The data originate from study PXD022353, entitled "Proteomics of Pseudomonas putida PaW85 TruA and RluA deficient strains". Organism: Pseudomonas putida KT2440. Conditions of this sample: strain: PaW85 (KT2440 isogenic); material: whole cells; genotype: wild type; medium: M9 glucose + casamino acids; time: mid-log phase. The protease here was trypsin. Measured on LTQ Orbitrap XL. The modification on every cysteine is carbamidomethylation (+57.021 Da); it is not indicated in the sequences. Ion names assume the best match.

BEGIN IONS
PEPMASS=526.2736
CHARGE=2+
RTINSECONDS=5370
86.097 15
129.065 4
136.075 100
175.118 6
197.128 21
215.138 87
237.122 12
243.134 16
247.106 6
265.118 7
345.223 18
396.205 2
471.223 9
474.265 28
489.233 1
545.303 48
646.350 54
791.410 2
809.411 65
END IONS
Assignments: 175.118 y1 +R; 345.223 y3 +GL; 474.265 y4 +E; 545.303 y5 +A; 646.350 y6 +T; 809.411 y7 +Y; 243.134 b2 +EI; 396.205 y7-H2O^2+; 489.233 b4-H2O; 215.138 a2; 237.122 int. YT-CO; 247.106 int. YT-H2O; 265.118 int. YT; 86.097 imm L/I; 136.075 imm Y
Plausible peptides: {"EIYTAEGLR": 0.99}
Calculated mass: 1050.5346 Da | Explained intensity: 93% | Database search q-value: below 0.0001 | From protein: 3-hydroxydecanoyl-[acyl-carrier-protein] dehydratase (fabA, Q88FC4) | Location: 153-161